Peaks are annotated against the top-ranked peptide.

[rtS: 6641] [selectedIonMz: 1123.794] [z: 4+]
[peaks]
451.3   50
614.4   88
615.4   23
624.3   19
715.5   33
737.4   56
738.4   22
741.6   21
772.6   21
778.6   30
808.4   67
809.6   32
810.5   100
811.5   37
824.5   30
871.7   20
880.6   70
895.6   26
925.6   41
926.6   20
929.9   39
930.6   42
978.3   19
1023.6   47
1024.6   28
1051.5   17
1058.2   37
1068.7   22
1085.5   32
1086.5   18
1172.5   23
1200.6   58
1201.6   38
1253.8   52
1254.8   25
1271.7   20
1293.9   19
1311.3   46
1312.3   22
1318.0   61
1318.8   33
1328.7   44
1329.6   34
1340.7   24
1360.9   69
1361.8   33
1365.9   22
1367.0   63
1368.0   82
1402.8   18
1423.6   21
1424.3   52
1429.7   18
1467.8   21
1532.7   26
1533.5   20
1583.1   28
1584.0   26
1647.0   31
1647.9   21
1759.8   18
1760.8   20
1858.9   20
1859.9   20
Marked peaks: y_1 +K(tmtpro) 451.3 | y_2 +Y 614.4 | y_4 +PV 810.5 | y_5 +D 925.6 | y_6 +C(cam) 1085.5 | y_7 +D 1200.6 | y_8 +A 1271.7 | y_9 +G 1328.7 | y_10 +T 1429.7 | y_10²⁺ 715.5 | y_19²⁺ 1253.8 | y_20²⁺ +Q 1318.0 | y_21²⁺ +V 1367.0 | y_22²⁺ +I 1423.6 | b_3 +(tmtpro)-DGF 624.3 | b_4 +I 737.4 | b_5 +A 808.4 | b_6 +S 895.6 | b_7 +Q 1023.6 | b_14 1759.8 | b_15 +V 1858.9 | b_17²⁺ +QQ 1058.2 | b_19²⁺ +DL 1172.5 | b_21²⁺ +DY 1311.3 | b_22²⁺ +V 1360.9 | b_25²⁺ +TEL 1532.7 | b_26²⁺ +T 1583.1 | b_28²⁺ +GA 1647.0 | y_2 M+1 615.4 | b_4 M+1 738.4 | b_5 M+1 809.6 | y_4 M+1 811.5 | y_5 M+1 926.6 | b_7 M+1 1024.6 | y_6 M+1 1086.5 | y_7 M+1 1201.6 | y_9 M+1 1329.6 | b_14 M+1 1760.8 | b_15 M+1 1859.9
Proposed sequence: (tmtpro)-DGFIASQGDGSC(cam)FIVQQDLDYVTELTGADC(cam)DPVYK(tmtpro)
Assignment confidence: very strong, 99%
Modifications: a TMTpro tag on the N-terminus, carbamidomethylation on C12, carbamidomethylation on C30 and a TMTpro tag on K35; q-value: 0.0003; Protein match: Proteasomal ATPase-associated factor 1 (PAAF1, Q9BRP4); Residues: 333-367; Protein's organism: Homo sapiens; Order not fixed by the main ion series: D1-F3, G8-F13, D18-L19, D20-Y21, T23-L25, P32-V33

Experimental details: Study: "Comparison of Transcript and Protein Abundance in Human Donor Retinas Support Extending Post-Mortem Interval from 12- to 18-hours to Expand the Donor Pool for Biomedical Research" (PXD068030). Species sampled: Homo sapiens. Sample details: material: retina (macular punch inferior to fovea); mixed in multiplex: post-mortem interval 12 h and 18 h, 7 donors; fraction: high pH fraction 23% acetonitrile. The proteins were cleaved with trypsin. The fragmentation method was CID, and the measurements were made on Orbitrap Eclipse. Fragment m/z values are accurate only to about 0.5.